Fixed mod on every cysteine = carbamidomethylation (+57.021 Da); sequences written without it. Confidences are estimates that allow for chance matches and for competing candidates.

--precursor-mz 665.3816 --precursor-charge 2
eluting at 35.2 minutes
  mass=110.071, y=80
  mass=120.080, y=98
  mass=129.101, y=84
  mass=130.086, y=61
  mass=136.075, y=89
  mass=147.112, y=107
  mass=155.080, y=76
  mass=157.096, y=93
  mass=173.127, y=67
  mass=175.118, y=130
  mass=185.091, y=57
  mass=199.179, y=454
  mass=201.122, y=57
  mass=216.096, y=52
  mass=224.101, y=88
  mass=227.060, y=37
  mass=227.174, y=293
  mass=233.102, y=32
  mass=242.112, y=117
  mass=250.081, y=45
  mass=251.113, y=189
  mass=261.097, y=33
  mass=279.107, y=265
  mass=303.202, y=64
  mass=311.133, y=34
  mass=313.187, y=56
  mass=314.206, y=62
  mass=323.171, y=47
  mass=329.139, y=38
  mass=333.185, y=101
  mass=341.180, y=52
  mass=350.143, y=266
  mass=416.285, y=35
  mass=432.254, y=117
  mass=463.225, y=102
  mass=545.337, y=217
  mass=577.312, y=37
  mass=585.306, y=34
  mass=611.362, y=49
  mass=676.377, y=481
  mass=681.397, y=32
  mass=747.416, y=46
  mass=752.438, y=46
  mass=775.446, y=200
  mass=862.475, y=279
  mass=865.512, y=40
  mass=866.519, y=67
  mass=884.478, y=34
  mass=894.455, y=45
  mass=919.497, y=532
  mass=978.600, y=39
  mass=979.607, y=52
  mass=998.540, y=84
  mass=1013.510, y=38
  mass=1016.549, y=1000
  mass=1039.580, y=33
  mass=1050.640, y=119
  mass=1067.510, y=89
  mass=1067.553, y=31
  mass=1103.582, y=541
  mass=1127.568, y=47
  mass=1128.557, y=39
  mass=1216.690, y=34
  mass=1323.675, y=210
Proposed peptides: {"LLSPGSVMLVSAR": 0.99}
Modifications: none
Monoisotopic mass: 1328.7486 Da
Bond coverage: 10 of 12
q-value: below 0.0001
Protein's organism: Mus musculus
Ion assignments: 155.080 is internal-PG | 157.096 is internal-SP-CO | 173.127 is internal-LS-CO | 175.118 is y1 | 185.091 is internal-SP | 199.179 is a2 | 201.122 is internal-LS | 224.101 is internal-SPG-H2O | 227.174 is b2 | 242.112 is internal-SPG | 314.206 is b3 | 333.185 is y3 | 341.180 is internal-PGSV | 432.254 is y4 | 545.337 is y5 | 585.306 is internal-PGSVML | 676.377 is y6 | 775.446 is y7 | 862.475 is y8 | 919.497 is y9 | 998.540 is y10-H2O | 1016.549 is y10 | 1103.582 is y11

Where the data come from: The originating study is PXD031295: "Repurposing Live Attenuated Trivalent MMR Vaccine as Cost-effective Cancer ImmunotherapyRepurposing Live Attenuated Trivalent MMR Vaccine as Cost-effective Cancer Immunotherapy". The analysed material came from Mus musculus. FFPE tumors deparaffinized with xylene, lysed in SDS, reduced, alkylated, FASP trypsin digestion; nanoLC on CSH C18, 60 min gradient; Orbitrap Exploris 480 DDA, MS1 120,000, HCD MS/MS 15,000. Experimental condition: strain: Hepa 1-6 syngeneic tumor; material: tumor tissue, formalin-fixed paraffin-embedded. Proteins were digested with trypsin. Acquisition was done on Orbitrap Exploris 480.